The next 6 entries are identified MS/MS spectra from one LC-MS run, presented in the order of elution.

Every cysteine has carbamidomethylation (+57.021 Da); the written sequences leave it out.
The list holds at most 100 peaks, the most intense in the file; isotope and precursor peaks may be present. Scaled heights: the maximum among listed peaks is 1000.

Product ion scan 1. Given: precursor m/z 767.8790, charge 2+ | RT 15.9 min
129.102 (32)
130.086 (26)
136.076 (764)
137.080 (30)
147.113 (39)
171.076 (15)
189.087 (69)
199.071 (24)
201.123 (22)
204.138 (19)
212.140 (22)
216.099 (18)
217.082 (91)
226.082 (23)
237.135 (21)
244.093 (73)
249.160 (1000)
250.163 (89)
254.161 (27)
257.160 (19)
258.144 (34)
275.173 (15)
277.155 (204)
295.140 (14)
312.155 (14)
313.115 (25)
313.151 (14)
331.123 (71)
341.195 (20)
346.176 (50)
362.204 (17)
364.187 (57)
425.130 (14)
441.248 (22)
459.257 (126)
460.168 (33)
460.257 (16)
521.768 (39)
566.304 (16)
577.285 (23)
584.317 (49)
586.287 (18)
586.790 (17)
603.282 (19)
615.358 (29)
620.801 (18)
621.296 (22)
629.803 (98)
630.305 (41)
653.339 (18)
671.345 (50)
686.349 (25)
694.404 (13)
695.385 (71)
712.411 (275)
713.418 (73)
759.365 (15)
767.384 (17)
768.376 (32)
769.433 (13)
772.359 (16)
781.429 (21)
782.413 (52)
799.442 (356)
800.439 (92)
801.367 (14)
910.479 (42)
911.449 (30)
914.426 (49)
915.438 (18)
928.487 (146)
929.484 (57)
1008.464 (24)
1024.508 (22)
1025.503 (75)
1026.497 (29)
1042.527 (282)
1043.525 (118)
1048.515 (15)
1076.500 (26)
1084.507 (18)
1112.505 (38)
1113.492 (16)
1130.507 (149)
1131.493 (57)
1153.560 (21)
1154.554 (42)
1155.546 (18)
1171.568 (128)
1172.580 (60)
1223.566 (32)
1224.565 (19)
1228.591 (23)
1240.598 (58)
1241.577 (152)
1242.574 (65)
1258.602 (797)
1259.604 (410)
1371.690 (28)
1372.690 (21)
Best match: YISENESPRPSQK
Probability correct: 99%
Elemental formula: C65H103N19O24 | Cleavages seen: 12 of 12 | Stretches of unproven order: none
Annotated peaks:
| m/z | ion |
|---|---|
| 129.102 | y(1)-H2O |
| 130.086 | y(1)-NH3 |
| 136.076 | imm(Y) |
| 137.080 | imm(Y) isotope |
| 147.113 | y(1) |
| 189.087 | int(SE-CO) |
| 199.071 | int(SE-H2O) |
| 201.123 | int(IS) |
| 216.099 | int(SQ) |
| 217.082 | int(SE) |
| 226.082 | int(EN-H2O) |
| 244.093 | int(EN) |
| 249.160 | a(2) |
| 250.163 | a(2) isotope |
| 254.161 | int(PR) |
| 257.160 | y(2)-H2O |
| 258.144 | y(2)-NH3 |
| 275.173 | y(2) |
| 277.155 | b(2) |
| 295.140 | int(PSQ-H2O) |
| 313.115 | int(SEN-H2O) |
| 313.151 | int(PSQ) |
| 331.123 | int(SEN) |
| 341.195 | int(SPR) |
| 346.176 | b(3)-H2O |
| 362.204 | y(3) |
| 364.187 | b(3) |
| 441.248 | y(4)-H2O |
| 459.257 | y(4) |
| 460.168 | int(SENE) |
| 460.257 | y(4) isotope |
| 521.768 | y(9)^2 |
| 566.304 | int(PRPSQ) |
| 577.285 | y(10)-H2O^2 |
| 586.287 | y(10)^2 |
| 586.790 | y(10)^2 isotope |
| 615.358 | y(5) |
| 620.801 | y(11)-H2O^2 |
| 621.296 | y(11)-NH3^2 |
| 629.803 | y(11)^2 |
| 630.305 | y(11)^2 isotope |
| 686.349 | y(12)^2 |
| 694.404 | y(6)-H2O |
| 695.385 | y(6)-NH3 |
| 712.411 | y(6) |
| 713.418 | y(6) isotope |
| 759.365 | prec-NH3^2 |
| 781.429 | y(7)-H2O |
| 782.413 | y(7)-NH3 |
| 799.442 | y(7) |
| 800.439 | y(7) isotope |
| 910.479 | y(8)-H2O |
| 928.487 | y(8) |
| 929.484 | y(8) isotope |
| 1024.508 | y(9)-H2O |
| 1025.503 | y(9)-NH3 |
| 1026.497 | y(9)-NH3 isotope |
| 1042.527 | y(9) |
| 1043.525 | y(9) isotope |
| 1076.500 | b(9) |
| 1153.560 | y(10)-H2O |
| 1154.554 | y(10)-NH3 |
| 1171.568 | y(10) |
| 1172.580 | y(10) isotope |
| 1240.598 | y(11)-H2O |
| 1241.577 | y(11)-NH3 |
| 1242.574 | y(11)-NH3 isotope |
| 1258.602 | y(11) |
| 1259.604 | y(11) isotope |
| 1371.690 | y(12) |
| 1372.690 | y(12) isotope |

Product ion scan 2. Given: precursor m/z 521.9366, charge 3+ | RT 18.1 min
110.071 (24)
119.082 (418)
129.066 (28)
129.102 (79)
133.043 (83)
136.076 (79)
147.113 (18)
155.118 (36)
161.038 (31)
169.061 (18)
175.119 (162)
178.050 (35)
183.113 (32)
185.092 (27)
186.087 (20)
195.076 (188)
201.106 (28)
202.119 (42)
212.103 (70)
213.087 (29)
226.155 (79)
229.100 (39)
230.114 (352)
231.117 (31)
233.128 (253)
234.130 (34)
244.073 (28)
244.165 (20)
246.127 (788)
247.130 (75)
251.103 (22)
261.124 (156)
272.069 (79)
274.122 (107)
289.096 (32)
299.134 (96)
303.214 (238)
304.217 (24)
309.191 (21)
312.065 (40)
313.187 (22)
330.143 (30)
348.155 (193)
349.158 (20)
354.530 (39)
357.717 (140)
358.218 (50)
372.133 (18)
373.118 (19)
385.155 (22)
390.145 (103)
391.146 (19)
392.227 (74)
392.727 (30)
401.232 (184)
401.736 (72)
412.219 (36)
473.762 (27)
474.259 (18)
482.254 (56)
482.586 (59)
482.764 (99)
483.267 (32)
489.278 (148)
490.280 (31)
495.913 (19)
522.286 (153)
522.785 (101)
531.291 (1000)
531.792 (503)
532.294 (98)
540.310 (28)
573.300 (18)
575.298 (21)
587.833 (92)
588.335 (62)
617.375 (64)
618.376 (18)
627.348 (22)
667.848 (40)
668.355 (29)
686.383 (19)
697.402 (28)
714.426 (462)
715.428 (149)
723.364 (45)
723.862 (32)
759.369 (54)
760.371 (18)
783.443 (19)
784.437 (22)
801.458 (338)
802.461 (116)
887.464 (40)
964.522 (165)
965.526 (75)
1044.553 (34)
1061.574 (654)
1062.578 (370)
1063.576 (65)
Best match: TQCIPYSPKGEKR
Probability correct: 99%
Elemental formula: C67H110N20O21S | Cleavages seen: 10 of 12 | Stretches of unproven order: T1-Q2, G10-E11
Annotated peaks:
| m/z | ion |
|---|---|
| 133.043 | imm(C(cam)) |
| 136.076 | imm(Y) |
| 175.119 | y(1) |
| 185.092 | int(SP) |
| 202.119 | a(2) |
| 212.103 | b(2)-H2O |
| 213.087 | b(2)-NH3 |
| 226.155 | int(PK) |
| 230.114 | b(2) |
| 231.117 | b(2) isotope |
| 233.128 | int(PY-CO) |
| 234.130 | int(PY-CO) isotope |
| 246.127 | int(CI-CO) |
| 247.130 | int(CI-CO) isotope |
| 251.103 | int(YS) |
| 261.124 | int(PY) |
| 274.122 | int(CI) |
| 289.096 | int(QC) |
| 303.214 | y(2) |
| 304.217 | y(2) isotope |
| 309.191 | y(5)^2 |
| 313.187 | int(SPK) |
| 330.143 | int(PYS-H2O) |
| 348.155 | int(PYS) |
| 349.158 | int(PYS) isotope |
| 357.717 | y(6)^2 |
| 358.218 | y(6)^2 isotope |
| 372.133 | b(3)-H2O |
| 373.118 | b(3)-NH3 |
| 390.145 | b(3) |
| 391.146 | b(3) isotope |
| 392.227 | y(7)-H2O^2 |
| 392.727 | y(7)-H2O^2 isotope |
| 401.232 | y(7)^2 |
| 401.736 | y(7)^2 isotope |
| 412.219 | int(PKGE) |
| 473.762 | y(8)-H2O^2 |
| 482.764 | y(8)^2 |
| 483.267 | y(8)^2 isotope |
| 489.278 | y(4) |
| 490.280 | y(4) isotope |
| 531.291 | y(9)^2 |
| 531.792 | y(9)^2 isotope |
| 532.294 | y(9)^2 2nd isotope |
| 540.310 | int(PKGEK) |
| 573.300 | int(PYSPK) |
| 587.833 | y(10)^2 |
| 588.335 | y(10)^2 isotope |
| 617.375 | y(5) |
| 618.376 | y(5) isotope |
| 667.848 | y(11)^2 |
| 668.355 | y(11)^2 isotope |
| 697.402 | y(6)-NH3 |
| 714.426 | y(6) |
| 715.428 | y(6) isotope |
| 723.364 | y(12)-NH3^2 |
| 723.862 | y(12)-NH3^2 isotope |
| 783.443 | y(7)-H2O |
| 784.437 | y(7)-NH3 |
| 801.458 | y(7) |
| 802.461 | y(7) isotope |
| 964.522 | y(8) |
| 965.526 | y(8) isotope |
| 1044.553 | y(9)-NH3 |
| 1061.574 | y(9) |
| 1062.578 | y(9) isotope |
| 1063.576 | y(9) 2nd isotope |

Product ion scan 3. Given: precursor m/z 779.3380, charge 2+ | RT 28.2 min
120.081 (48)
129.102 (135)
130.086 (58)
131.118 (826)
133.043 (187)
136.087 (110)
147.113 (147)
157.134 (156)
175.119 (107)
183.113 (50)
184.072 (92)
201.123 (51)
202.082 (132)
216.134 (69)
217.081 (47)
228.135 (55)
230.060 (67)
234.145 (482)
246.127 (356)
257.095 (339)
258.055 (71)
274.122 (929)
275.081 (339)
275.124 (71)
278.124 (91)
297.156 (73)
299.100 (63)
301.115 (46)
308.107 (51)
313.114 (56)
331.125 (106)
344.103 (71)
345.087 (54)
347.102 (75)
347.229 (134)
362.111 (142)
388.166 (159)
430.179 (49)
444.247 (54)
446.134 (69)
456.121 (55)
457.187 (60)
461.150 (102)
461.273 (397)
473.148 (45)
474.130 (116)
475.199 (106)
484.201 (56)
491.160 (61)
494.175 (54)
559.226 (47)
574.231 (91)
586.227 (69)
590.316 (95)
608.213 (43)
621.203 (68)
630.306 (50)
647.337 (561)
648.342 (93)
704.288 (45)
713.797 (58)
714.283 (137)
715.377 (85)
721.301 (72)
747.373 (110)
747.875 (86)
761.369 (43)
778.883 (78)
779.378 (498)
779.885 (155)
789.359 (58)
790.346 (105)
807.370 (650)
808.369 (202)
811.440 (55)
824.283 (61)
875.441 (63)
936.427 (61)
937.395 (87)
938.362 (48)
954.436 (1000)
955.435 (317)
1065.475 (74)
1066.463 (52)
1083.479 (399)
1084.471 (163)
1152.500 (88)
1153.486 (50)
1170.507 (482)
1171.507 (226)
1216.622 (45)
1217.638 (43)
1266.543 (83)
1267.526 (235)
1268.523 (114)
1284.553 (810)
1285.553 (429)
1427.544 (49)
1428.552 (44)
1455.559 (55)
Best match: LCNSEFCGENLSK
Probability correct: 99%
Elemental formula: C63H100N18O24S2 | Cleavages seen: 11 of 12 | Stretches of unproven order: L1-C2
Annotated peaks:
| m/z | ion |
|---|---|
| 120.081 | imm(F) |
| 129.102 | y(1)-H2O |
| 130.086 | y(1)-NH3 |
| 133.043 | imm(C(cam)) |
| 147.113 | y(1) |
| 183.113 | int(LS-H2O) |
| 184.072 | int(NS-H2O) |
| 201.123 | int(LS) |
| 202.082 | int(NS) |
| 216.134 | y(2)-H2O |
| 217.081 | int(SE) |
| 228.135 | int(NL) |
| 234.145 | y(2) |
| 246.127 | a(2) |
| 274.122 | b(2) |
| 275.081 | int(CN) |
| 275.124 | b(2) isotope |
| 301.115 | int(GEN) |
| 308.107 | int(FC) |
| 313.114 | int(NSE-H2O) |
| 331.125 | int(NSE) |
| 344.103 | int(CNS-H2O) |
| 347.102 | int(CGE) |
| 347.229 | y(3) |
| 362.111 | int(CNS) |
| 388.166 | b(3) |
| 444.247 | y(4)-NH3 |
| 457.187 | b(4)-H2O |
| 461.273 | y(4) |
| 475.199 | b(4) |
| 491.160 | int(CNSE) |
| 494.175 | int(EFCG) |
| 586.227 | b(5)-H2O |
| 590.316 | y(5) |
| 630.306 | y(6)-NH3 |
| 647.337 | y(6) |
| 648.342 | y(6) isotope |
| 713.797 | y(12)-H2O^2 |
| 714.283 | y(12)-NH3^2 |
| 789.359 | y(7)-H2O |
| 790.346 | y(7)-NH3 |
| 807.370 | y(7) |
| 808.369 | y(7) isotope |
| 936.427 | y(8)-H2O |
| 954.436 | y(8) |
| 955.435 | y(8) isotope |
| 1065.475 | y(9)-H2O |
| 1066.463 | y(9)-NH3 |
| 1083.479 | y(9) |
| 1152.500 | y(10)-H2O |
| 1153.486 | y(10)-NH3 |
| 1170.507 | y(10) |
| 1171.507 | y(10) isotope |
| 1266.543 | y(11)-H2O |
| 1267.526 | y(11)-NH3 |
| 1268.523 | y(11)-NH3 isotope |
| 1284.553 | y(11) |
| 1285.553 | y(11) isotope |
| 1427.544 | y(12)-NH3 |
| 1428.552 | y(12)-NH3 isotope |

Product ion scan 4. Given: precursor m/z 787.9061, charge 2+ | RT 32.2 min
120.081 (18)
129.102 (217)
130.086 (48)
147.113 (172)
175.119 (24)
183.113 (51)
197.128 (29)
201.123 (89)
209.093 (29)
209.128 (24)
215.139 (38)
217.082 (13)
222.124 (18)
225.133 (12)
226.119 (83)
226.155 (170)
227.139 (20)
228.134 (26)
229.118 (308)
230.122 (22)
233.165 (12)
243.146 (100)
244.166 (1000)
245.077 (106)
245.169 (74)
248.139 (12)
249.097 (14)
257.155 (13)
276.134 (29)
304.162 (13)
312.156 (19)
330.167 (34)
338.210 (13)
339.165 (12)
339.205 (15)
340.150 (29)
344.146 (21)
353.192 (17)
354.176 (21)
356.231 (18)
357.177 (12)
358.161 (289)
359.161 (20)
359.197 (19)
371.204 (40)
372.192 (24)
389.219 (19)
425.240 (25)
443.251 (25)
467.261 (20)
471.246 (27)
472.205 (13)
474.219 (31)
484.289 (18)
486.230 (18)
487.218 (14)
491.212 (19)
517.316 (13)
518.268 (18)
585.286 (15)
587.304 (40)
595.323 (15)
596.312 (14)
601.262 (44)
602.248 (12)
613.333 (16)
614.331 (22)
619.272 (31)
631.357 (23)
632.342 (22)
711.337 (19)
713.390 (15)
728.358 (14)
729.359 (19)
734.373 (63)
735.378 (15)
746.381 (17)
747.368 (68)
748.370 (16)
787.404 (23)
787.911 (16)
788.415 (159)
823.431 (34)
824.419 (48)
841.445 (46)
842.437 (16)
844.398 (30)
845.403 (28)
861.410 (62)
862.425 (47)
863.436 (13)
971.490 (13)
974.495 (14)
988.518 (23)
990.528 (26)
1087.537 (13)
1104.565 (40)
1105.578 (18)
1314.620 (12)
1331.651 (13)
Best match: LDEINKQFLDDPK
Probability correct: 99%
Elemental formula: C70H111N17O24 | Cleavages seen: 11 of 12 | Stretches of unproven order: L1-D2
Annotated peaks:
| m/z | ion |
|---|---|
| 120.081 | imm(F) |
| 129.102 | y(1)-H2O |
| 130.086 | y(1)-NH3 |
| 147.113 | y(1) |
| 201.123 | a(2) |
| 217.082 | int(DE-CO) |
| 226.155 | y(2)-H2O |
| 227.139 | y(2)-NH3 |
| 228.134 | int(IN) |
| 229.118 | b(2) |
| 230.122 | b(2) isotope |
| 243.146 | int(NK) |
| 244.166 | y(2) |
| 245.077 | int(DE) |
| 245.169 | y(2) isotope |
| 248.139 | int(QF-CO) |
| 276.134 | int(QF) |
| 330.167 | a(3) |
| 339.165 | int(EIN-H2O) |
| 340.150 | b(3)-H2O |
| 344.146 | int(LDD) |
| 356.231 | int(INK) |
| 357.177 | int(EIN) |
| 358.161 | b(3) |
| 359.161 | b(3) isotope |
| 359.197 | y(3) |
| 371.204 | int(NKQ) |
| 389.219 | int(QFL) |
| 443.251 | a(4) |
| 471.246 | b(4) |
| 472.205 | int(DEIN) |
| 474.219 | y(4) |
| 484.289 | int(INKQ) |
| 491.212 | int(FLDD) |
| 517.316 | int(KQFL) |
| 585.286 | b(5) |
| 587.304 | y(5) |
| 713.390 | b(6) |
| 734.373 | y(6) |
| 735.378 | y(6) isotope |
| 787.911 | prec^2 |
| 823.431 | b(7)-H2O |
| 824.419 | b(7)-NH3 |
| 841.445 | b(7) |
| 862.425 | y(7) |
| 863.436 | y(7) isotope |
| 971.490 | b(8)-NH3 |
| 988.518 | b(8) |
| 990.528 | y(8) |
| 1087.537 | y(9)-NH3 |
| 1104.565 | y(9) |
| 1105.578 | y(9) isotope |
| 1314.620 | b(11)-NH3 |
| 1331.651 | b(11) |

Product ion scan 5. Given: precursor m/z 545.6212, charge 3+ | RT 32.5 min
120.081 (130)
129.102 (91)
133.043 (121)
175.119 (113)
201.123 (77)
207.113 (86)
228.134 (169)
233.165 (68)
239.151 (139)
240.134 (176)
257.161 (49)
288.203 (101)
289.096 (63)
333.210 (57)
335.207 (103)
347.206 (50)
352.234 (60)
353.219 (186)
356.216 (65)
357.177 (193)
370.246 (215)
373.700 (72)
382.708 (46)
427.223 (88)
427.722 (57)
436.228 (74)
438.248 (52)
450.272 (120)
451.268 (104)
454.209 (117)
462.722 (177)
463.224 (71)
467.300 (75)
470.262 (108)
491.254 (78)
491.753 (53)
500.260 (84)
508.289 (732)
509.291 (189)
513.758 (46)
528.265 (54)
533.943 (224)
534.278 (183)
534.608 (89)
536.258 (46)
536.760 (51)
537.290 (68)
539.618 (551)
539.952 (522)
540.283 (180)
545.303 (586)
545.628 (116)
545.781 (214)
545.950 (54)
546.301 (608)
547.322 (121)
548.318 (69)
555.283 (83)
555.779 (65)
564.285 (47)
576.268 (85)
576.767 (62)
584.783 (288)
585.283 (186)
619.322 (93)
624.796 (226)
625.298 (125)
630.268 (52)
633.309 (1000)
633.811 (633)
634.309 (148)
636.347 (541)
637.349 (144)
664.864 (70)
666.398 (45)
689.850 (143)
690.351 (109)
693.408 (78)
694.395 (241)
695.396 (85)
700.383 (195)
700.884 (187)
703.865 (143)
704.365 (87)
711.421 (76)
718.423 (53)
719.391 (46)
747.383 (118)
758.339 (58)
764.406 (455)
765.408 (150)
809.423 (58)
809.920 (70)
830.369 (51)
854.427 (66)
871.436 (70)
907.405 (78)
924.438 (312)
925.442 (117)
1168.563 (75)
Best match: QKLPPFCQQGYLR
Probability correct: 99%
Elemental formula: C74H115N21O19S | Cleavages seen: 11 of 12 | Stretches of unproven order: Q1-K2
Annotated peaks:
| m/z | ion |
|---|---|
| 120.081 | b(2)-H2O^2 |
| 133.043 | imm(C(cam)) |
| 175.119 | y(1) |
| 239.151 | b(2)-H2O |
| 240.134 | b(2)-NH3 |
| 257.161 | b(2) |
| 288.203 | y(2) |
| 289.096 | int(CQ) |
| 347.206 | b(6)-H2O^2 |
| 352.234 | b(3)-H2O |
| 353.219 | b(3)-NH3 |
| 356.216 | b(6)^2 |
| 370.246 | b(3) |
| 382.708 | y(6)^2 |
| 427.223 | b(7)-H2O^2 |
| 427.722 | b(7)-H2O^2 isotope |
| 436.228 | b(7)^2 |
| 450.272 | b(4)-NH3 |
| 451.268 | y(3) |
| 454.209 | y(7)-NH3^2 |
| 462.722 | y(7)^2 |
| 463.224 | y(7)^2 isotope |
| 467.300 | b(4) |
| 500.260 | b(8)^2 |
| 508.289 | y(4) |
| 509.291 | y(4) isotope |
| 536.258 | y(8)^2 |
| 536.760 | y(8)^2 isotope |
| 539.618 | prec-H2O^3 |
| 539.952 | prec-H2O^3 isotope |
| 540.283 | prec-H2O^3 2nd isotope |
| 547.322 | b(5)-NH3 |
| 555.283 | b(9)-H2O^2 |
| 555.779 | b(9)-H2O^2 isotope |
| 564.285 | b(9)^2 |
| 576.268 | y(9)-NH3^2 |
| 576.767 | y(9)-NH3^2 isotope |
| 584.783 | y(9)^2 |
| 585.283 | y(9)^2 isotope |
| 619.322 | y(5)-NH3 |
| 624.796 | y(10)-NH3^2 |
| 625.298 | y(10)-NH3^2 isotope |
| 630.268 | int(PPFCQ) |
| 633.309 | y(10)^2 |
| 633.811 | y(10)^2 isotope |
| 634.309 | y(10)^2 2nd isotope |
| 636.347 | y(5) |
| 637.349 | y(5) isotope |
| 689.850 | y(11)^2 |
| 690.351 | y(11)^2 isotope |
| 693.408 | b(6)-H2O |
| 694.395 | b(6)-NH3 |
| 695.396 | b(6)-NH3 isotope |
| 711.421 | b(6) |
| 747.383 | y(6)-NH3 |
| 764.406 | y(6) |
| 765.408 | y(6) isotope |
| 854.427 | b(7)-NH3 |
| 907.405 | y(7)-NH3 |
| 924.438 | y(7) |
| 925.442 | y(7) isotope |
| 1168.563 | y(9) |

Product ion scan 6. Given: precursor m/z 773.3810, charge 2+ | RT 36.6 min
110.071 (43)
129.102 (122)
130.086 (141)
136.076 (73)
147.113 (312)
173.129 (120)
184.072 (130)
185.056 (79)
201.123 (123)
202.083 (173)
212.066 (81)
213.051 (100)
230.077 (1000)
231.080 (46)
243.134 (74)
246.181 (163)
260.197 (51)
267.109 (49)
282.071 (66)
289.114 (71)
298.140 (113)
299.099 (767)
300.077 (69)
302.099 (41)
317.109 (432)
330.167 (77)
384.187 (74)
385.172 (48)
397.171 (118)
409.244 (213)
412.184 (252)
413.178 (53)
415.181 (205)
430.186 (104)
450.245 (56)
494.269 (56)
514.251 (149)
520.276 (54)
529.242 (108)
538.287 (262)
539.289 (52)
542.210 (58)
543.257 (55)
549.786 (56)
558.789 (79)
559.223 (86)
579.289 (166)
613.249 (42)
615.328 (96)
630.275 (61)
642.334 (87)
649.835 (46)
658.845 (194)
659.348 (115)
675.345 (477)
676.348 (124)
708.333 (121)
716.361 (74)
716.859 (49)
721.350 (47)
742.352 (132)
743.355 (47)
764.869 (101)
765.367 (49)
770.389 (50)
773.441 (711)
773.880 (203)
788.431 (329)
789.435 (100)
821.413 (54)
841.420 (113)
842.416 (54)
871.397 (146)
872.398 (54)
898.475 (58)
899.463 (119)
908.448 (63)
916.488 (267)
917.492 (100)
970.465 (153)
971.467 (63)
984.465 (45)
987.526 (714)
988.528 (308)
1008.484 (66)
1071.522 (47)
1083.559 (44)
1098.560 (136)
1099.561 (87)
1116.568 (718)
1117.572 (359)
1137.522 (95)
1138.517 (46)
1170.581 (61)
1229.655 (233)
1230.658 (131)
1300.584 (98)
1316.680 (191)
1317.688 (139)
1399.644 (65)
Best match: NDSLEAQLHEYVK
Probability correct: 99%
Elemental formula: C67H104N18O24 | Cleavages seen: 12 of 12 | Stretches of unproven order: none
Annotated peaks:
| m/z | ion |
|---|---|
| 110.071 | imm(H) |
| 129.102 | y(1)-H2O |
| 130.086 | y(1)-NH3 |
| 136.076 | imm(Y) |
| 147.113 | y(1) |
| 173.129 | int(SL-CO) |
| 201.123 | int(SL) |
| 202.083 | a(2) |
| 212.066 | b(2)-H2O |
| 213.051 | b(2)-NH3 |
| 230.077 | b(2) |
| 231.080 | b(2) isotope |
| 243.134 | int(LE) |
| 246.181 | y(2) |
| 267.109 | int(HE) |
| 289.114 | a(3) |
| 299.099 | b(3)-H2O |
| 317.109 | b(3) |
| 330.167 | int(SLE) |
| 409.244 | y(3) |
| 412.184 | b(4)-H2O |
| 450.245 | int(AQLH) |
| 494.269 | y(8)^2 |
| 520.276 | y(4)-H2O |
| 529.242 | int(HEYV) |
| 538.287 | y(4) |
| 539.289 | y(4) isotope |
| 542.210 | b(5)-NH3 |
| 543.257 | int(LHEY) |
| 549.786 | y(9)-H2O^2 |
| 558.789 | y(9)^2 |
| 613.249 | b(6)-NH3 |
| 615.328 | y(10)^2 |
| 630.275 | b(6) |
| 649.835 | y(11)-H2O^2 |
| 658.845 | y(11)^2 |
| 659.348 | y(11)^2 isotope |
| 675.345 | y(5) |
| 676.348 | y(5) isotope |
| 716.361 | y(12)^2 |
| 716.859 | y(12)^2 isotope |
| 764.869 | prec-NH3^2 |
| 765.367 | prec-NH3^2 isotope |
| 788.431 | y(6) |
| 789.435 | y(6) isotope |
| 898.475 | y(7)-H2O |
| 899.463 | y(7)-NH3 |
| 916.488 | y(7) |
| 917.492 | y(7) isotope |
| 987.526 | y(8) |
| 988.528 | y(8) isotope |
| 1008.484 | b(9) |
| 1098.560 | y(9)-H2O |
| 1099.561 | y(9)-H2O isotope |
| 1116.568 | y(9) |
| 1117.572 | y(9) isotope |
| 1137.522 | b(10) |
| 1138.517 | b(10) isotope |
| 1229.655 | y(10) |
| 1230.658 | y(10) isotope |
| 1300.584 | b(11) |
| 1316.680 | y(11) |
| 1317.688 | y(11) isotope |
| 1399.644 | b(12) |

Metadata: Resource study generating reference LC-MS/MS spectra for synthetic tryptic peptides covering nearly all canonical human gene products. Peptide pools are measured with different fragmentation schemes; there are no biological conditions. Recorded for this sample: run type: standard. Precursors were fragmented using HCD. Sample: chemically synthesised peptides.